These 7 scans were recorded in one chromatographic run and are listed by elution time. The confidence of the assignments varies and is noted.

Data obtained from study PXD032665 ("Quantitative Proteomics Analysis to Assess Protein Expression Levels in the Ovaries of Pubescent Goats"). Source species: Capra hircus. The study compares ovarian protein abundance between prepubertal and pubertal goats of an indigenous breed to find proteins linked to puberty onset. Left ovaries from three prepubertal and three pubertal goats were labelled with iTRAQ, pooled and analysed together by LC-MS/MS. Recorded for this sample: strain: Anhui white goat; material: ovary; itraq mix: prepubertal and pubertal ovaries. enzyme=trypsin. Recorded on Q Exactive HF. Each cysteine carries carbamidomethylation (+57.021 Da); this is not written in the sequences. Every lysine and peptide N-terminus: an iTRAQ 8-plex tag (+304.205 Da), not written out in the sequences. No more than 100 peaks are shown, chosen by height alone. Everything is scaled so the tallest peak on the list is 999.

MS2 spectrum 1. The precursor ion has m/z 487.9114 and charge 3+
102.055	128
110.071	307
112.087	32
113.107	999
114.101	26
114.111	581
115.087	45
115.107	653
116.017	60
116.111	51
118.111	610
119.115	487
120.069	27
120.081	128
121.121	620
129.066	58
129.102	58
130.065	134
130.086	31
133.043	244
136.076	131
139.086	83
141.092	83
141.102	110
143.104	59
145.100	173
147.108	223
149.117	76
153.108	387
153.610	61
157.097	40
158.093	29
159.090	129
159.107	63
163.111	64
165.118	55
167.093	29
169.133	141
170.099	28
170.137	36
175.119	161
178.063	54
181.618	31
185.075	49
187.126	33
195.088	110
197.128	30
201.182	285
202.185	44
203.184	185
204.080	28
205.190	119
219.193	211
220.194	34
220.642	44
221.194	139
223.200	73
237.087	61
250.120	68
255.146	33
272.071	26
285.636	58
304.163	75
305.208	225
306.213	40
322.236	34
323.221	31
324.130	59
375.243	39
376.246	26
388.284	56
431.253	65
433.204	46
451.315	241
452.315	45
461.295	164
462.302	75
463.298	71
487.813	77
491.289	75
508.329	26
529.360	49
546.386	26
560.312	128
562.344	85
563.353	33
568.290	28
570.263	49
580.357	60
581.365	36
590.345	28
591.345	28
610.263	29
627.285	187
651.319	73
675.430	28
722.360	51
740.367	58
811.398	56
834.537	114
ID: WCAIGHQ[+0.9840]ER (high, 99%)
Formula: C56[13C]7H96N19[15N]O18S; Precursor error: -0.9 ppm
Identified fragments: reporter ion = 113.107, reporter ion = 115.107, reporter ion = 121.121, reporter ion = 118.111, reporter ion = 114.111, reporter ion = 119.115, H immonium = 110.071, C(cam) immonium = 133.043, y5+ = 627.285, y1+ = 175.119, W immonium = 159.090, E immonium = 102.055, b1+ = 491.289, y2+ = 304.163, b2+ = 651.319, a1+ = 463.298, GHQ[+0.9840] internal = 324.130, y4++ = 285.636, y6+ = 740.367, y7+ = 811.398, reporter ion = 116.111, b3+ = 722.360, y4+ = 570.263, y3+ = 433.204, R-NH3 immonium = 112.087, y5-NH3+ = 610.263, y1-NH3+ = 158.093

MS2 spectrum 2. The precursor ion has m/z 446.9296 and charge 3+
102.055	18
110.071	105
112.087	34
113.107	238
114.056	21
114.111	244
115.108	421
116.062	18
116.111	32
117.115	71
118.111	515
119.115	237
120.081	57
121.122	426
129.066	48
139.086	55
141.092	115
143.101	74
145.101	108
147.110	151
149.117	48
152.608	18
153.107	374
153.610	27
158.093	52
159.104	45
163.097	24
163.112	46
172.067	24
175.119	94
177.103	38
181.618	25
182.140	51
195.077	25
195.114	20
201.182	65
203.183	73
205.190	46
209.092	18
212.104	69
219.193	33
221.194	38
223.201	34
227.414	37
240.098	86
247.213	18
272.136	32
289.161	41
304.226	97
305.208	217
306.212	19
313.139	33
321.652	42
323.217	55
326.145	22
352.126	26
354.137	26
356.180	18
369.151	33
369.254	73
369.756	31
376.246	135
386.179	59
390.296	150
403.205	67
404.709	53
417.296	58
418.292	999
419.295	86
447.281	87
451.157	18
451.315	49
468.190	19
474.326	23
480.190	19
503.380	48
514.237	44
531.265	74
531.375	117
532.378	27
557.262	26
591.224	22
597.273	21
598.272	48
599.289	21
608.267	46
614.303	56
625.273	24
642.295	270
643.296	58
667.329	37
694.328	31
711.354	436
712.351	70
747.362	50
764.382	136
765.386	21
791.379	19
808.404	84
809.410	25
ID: LLPPT[-18.0106]QNNR (fairly high, 90%)
Formula: C52[13C]7H99N18[15N]O16; Precursor error: -3.9 ppm
Identified fragments: b1+ = 418.292, reporter ion = 118.111, y6+ = 711.354, reporter ion = 121.122, reporter ion = 115.108, reporter ion = 114.111, reporter ion = 113.107, reporter ion = 119.115, a1+ = 390.296, b2+ = 531.375, y1+ = 175.119, b1+ iso1 = 419.295, y7+ = 808.404, y4+ = 531.265, reporter ion = 117.115, y6+ iso1 = 712.351, y3+ = 403.205, y3-NH3+ = 386.179, y5+ = 614.303, y7++ = 404.709, y1-NH3+ = 158.093, a2+ = 503.380, y4-NH3+ = 514.237, y2+ = 289.161, R-NH3 immonium = 112.087, reporter ion = 116.111, y2-NH3+ = 272.136, y6-NH3+ = 694.328, b2+ iso1 = 532.378, y7+ iso1 = 809.410, T[-18.0106]QN internal = 326.145, y5-NH3+ = 597.273, y7-NH3+ = 791.379, y6++ = 356.180

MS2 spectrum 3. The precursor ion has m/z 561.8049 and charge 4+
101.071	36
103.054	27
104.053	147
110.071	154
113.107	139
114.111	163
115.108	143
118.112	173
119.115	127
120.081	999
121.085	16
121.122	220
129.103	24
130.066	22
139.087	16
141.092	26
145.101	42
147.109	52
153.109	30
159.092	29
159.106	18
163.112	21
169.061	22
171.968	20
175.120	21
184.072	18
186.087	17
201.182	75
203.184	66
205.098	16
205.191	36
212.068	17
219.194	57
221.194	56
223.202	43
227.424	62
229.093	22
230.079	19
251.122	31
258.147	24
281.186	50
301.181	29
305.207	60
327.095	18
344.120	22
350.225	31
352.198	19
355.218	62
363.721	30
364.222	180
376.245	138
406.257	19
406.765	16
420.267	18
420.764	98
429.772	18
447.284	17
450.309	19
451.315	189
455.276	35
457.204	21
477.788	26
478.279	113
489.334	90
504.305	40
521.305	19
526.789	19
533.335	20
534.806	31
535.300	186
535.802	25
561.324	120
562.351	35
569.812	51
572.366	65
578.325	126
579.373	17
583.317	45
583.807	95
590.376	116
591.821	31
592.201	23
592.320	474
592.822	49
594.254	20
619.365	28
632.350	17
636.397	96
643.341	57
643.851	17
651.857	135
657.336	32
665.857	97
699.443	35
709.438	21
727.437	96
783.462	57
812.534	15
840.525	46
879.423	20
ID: AITHLNN[+0.9840]NFMFGQK (very low, 35%); alternatively AITHLNNN[+0.9840]FMFGQK (very low, 35%); alternatively AITHLN[+0.9840]NNFMFGQK (very low, 25%)
The peaks do not settle the modification site.
Identified fragments for the leading candidate: b8++ = 592.320, reporter ion = 121.122, y1+ = 451.315, b7++ = 535.300, b4++ = 364.222, reporter ion = 118.112, reporter ion = 114.111, H immonium = 110.071, M immonium = 104.053, reporter ion = 115.108, reporter ion = 113.107, b1+ = 376.245, reporter ion = 119.115, b3+ = 590.376, b5++ = 420.764, b9++ = 665.857, y3+ = 636.397, b4+ = 727.437, b8-NH3++ = 583.807, b2+ = 489.334, b3-H2O+ = 572.366, b4-H2O++ = 355.218, y4+ = 783.462, b8++ iso1 = 592.822, b5+ = 840.525, b8-H2O++ = 583.317, Q immonium = 101.071, a4+ = 699.443, b9-NH3++ = 657.336, y3-NH3+ = 619.365, b6++ = 477.788, b7++ iso1 = 535.802, NN[+0.9840]N internal = 344.120, b4-H2O+ = 709.438, LNN[+0.9840]N internal = 457.204, ITH internal = 352.198, b7-NH3++ = 526.789, GQ internal = 186.087, y2+ = 579.373, FG internal = 205.098

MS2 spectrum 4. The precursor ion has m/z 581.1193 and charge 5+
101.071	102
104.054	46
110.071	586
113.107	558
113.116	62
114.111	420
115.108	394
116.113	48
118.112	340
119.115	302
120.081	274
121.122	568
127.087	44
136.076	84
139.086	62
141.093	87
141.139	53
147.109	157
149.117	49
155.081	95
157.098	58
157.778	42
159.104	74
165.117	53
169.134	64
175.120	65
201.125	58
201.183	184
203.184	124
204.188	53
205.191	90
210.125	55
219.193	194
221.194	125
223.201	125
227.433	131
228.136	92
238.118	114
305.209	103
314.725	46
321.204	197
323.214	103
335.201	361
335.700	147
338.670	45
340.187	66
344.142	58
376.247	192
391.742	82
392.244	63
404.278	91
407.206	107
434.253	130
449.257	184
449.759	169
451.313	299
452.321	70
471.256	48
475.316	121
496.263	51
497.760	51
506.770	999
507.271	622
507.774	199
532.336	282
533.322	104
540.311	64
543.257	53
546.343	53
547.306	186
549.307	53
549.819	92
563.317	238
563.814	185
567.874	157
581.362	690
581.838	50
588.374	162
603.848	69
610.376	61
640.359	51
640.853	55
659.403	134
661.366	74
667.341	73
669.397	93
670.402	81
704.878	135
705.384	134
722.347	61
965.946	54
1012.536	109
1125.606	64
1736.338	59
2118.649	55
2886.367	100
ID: AVGHLDDLPGTLSDLS[-18.0106]DLHAHK (low, 50%); alternatively AVGHLDDLPGTLSDLSD[-18.0106]LHAHK (low, 40%)
The peaks do not settle the modification site.
Identified fragments for the leading candidate: b7++ = 506.770, b7++ iso1 = 507.271, H immonium = 110.071, reporter ion = 121.122, reporter ion = 113.107, reporter ion = 114.111, reporter ion = 115.108, b4++ = 335.201, reporter ion = 118.112, reporter ion = 119.115, y1+ = 451.313, b3+ = 532.336, b8++ = 563.317, b7++ iso2 = 507.774, b1+ = 376.247, y7++ = 547.306, b8++ iso1 = 563.814, b6++ = 449.257, b6++ iso1 = 449.759, y2+ = 588.374, b4++ iso1 = 335.700, y10++ = 704.878, y3+ = 659.403, y10++ iso1 = 705.384, b2+ = 475.316, b7+ = 1012.536, whole tag = 305.209, PG internal = 155.081, b4+ = 669.397, b5++ = 391.742, b4+ iso1 = 670.402, y9++ = 661.366, y8++ = 603.848, b8+ = 1125.606, b5++ iso1 = 392.244, reporter ion = 113.116, VG internal = 157.098, LDD internal = 344.142, b7-H2O++ = 497.760, b10++ = 640.359, reporter ion = 116.113, PG-CO internal = 127.087

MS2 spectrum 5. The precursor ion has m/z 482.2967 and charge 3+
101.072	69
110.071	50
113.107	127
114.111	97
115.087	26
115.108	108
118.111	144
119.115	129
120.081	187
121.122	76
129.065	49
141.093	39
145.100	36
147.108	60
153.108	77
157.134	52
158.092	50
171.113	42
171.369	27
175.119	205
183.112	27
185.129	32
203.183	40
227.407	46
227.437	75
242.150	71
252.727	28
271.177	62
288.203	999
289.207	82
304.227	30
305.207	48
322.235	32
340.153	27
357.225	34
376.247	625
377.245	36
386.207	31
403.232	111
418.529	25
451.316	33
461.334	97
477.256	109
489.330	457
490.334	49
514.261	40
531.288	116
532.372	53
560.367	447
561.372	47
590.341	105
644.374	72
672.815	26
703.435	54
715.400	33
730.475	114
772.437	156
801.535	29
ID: ALALGALQN[+0.9840]IR (high, 99%)
Formula: C57[13C]7H113N18[15N]O18; Precursor error: -2.3 ppm
Identified fragments: y2+ = 288.203, b1+ = 376.247, b2+ = 489.330, b3+ = 560.367, y1+ = 175.119, y7+ = 772.437, reporter ion = 118.111, reporter ion = 119.115, reporter ion = 113.107, y4+ = 531.288, b5+ = 730.475, y3+ = 403.232, reporter ion = 115.108, a2+ = 461.334, reporter ion = 114.111, y2+ iso1 = 289.207, reporter ion = 121.122, y5+ = 644.374, LQ internal = 242.150, Q immonium = 101.072, y2-NH3+ = 271.177, a3+ = 532.372, LA-CO internal = 157.134, y1-NH3+ = 158.092, GA internal = 129.065, b2+ iso1 = 490.334, b3+ iso1 = 561.372, LG internal = 171.113, y4-NH3+ = 514.261, y6+ = 715.400, LA internal = 185.129, y3-NH3+ = 386.207

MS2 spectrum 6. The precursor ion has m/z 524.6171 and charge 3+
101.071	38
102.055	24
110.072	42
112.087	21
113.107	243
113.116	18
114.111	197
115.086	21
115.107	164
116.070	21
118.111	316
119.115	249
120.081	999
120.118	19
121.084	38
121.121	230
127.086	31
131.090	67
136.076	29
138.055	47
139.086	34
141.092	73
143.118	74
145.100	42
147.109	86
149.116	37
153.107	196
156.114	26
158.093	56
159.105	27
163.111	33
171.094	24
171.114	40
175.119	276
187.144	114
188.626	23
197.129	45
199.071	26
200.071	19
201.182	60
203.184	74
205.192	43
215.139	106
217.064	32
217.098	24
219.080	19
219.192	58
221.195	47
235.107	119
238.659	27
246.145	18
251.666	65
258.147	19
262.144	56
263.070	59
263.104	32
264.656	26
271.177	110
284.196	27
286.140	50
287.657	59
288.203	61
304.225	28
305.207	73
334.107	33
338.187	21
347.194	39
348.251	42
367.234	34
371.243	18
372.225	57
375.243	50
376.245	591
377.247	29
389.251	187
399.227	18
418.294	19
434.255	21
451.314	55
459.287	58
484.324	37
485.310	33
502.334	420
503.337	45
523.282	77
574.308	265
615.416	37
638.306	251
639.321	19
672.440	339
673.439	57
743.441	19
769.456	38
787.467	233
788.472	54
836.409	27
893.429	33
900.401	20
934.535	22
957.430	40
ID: AM[+15.9949]DFN[+0.9840]GILTIR (high, 99%)
Formula: C62[13C]7H114N17[15N]O21S; Precursor error: -2.4 ppm
Identified fragments: y4+ = 502.334, y6+ = 672.440, reporter ion = 118.111, y1+ = 175.119, b3+ = 638.306, reporter ion = 119.115, reporter ion = 113.107, y7+ = 787.467, reporter ion = 121.121, reporter ion = 114.111, y3+ = 389.251, reporter ion = 115.107, DF-CO internal = 235.107, LT-CO internal = 187.144, y2-NH3+ = 271.177, LT internal = 215.139, GI-CO internal = 143.118, y2+ = 288.203, M[+15.9949]D internal = 263.070, b2-CH4SO+ = 459.287, y3-NH3+ = 372.225, y6+ iso1 = 673.439, y1-NH3+ = 158.093, y7+ iso1 = 788.472, N[+0.9840]GI internal = 286.140, y4+ iso1 = 503.337, LT-H2O internal = 197.129, a1+ = 348.251, b6+ = 957.430, GI internal = 171.114, y7-H2O+ = 769.456, y5+ = 615.416, y4-H2O+ = 484.324, y4-NH3+ = 485.310, b6-CH4SO+ = 893.429, DF internal = 263.104, b5-CH4SO+ = 836.409, GIL internal = 284.196, y8+ = 934.535, R-NH3 immonium = 112.087, b5+ = 900.401, reporter ion = 120.118, y3-H2O+ = 371.243, N[+0.9840]GIL internal = 399.227, reporter ion = 113.116

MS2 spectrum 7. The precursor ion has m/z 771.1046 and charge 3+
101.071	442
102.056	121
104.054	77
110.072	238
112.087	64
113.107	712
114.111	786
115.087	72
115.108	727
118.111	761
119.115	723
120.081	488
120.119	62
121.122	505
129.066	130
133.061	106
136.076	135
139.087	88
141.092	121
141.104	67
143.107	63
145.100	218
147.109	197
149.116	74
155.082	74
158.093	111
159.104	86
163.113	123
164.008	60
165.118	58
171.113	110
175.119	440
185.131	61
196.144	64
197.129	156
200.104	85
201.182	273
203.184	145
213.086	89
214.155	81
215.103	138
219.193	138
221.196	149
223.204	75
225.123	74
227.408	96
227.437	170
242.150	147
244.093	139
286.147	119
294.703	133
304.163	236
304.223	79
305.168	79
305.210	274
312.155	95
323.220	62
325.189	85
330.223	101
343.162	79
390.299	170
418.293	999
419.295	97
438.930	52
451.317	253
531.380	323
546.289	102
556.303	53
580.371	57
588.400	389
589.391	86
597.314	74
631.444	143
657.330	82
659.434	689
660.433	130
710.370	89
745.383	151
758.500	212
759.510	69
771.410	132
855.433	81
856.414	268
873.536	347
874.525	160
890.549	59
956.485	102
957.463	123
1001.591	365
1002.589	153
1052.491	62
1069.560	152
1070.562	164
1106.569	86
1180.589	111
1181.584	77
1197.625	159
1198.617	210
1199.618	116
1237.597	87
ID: IIGAVDQIQLT[-18.0106]QAQLEER (fairly high, 85%)
Formula: C94[13C]7H171N28[15N]O32; Precursor error: +3.0 ppm
Identified fragments: b1+ = 418.293, reporter ion = 114.111, reporter ion = 118.111, reporter ion = 115.108, reporter ion = 119.115, reporter ion = 113.107, b4+ = 659.434, reporter ion = 121.122, Q immonium = 101.071, y1+ = 175.119, b3+ = 588.400, b7+ = 1001.591, b6+ = 873.536, b2+ = 531.380, whole tag = 305.210, y7-NH3+ = 856.414, y2+ = 304.163, b5+ = 758.500, y10+ iso1 = 1198.617, a1+ = 390.299, y9+ iso1 = 1070.562, y10+ = 1197.625, LT[-18.0106] internal = 197.129, b7+ iso1 = 1002.589, y9+ = 1069.560, y6+ = 745.383, QI internal = 242.150, a4+ = 631.444, DQ internal = 244.093, VD internal = 215.103, b4+ iso1 = 660.433, GA internal = 129.066, E immonium = 102.056, y2-H2O+ = 286.147, y10+ iso2 = 1199.618, y1-NH3+ = 158.093, y10-NH3+ = 1180.589, IG internal = 171.113, y4+ = 546.289, y8+ = 956.485, b1+ iso1 = 419.295, QA internal = 200.104, QLT[-18.0106] internal = 325.189, y5-NH3+ = 657.330, QI-CO internal = 214.155, y7-H2O+ = 855.433, VDQ internal = 343.162, y2+ iso1 = 305.168, y10-NH3+ iso1 = 1181.584, b5+ iso1 = 759.510, R-NH3 immonium = 112.087, reporter ion = 120.119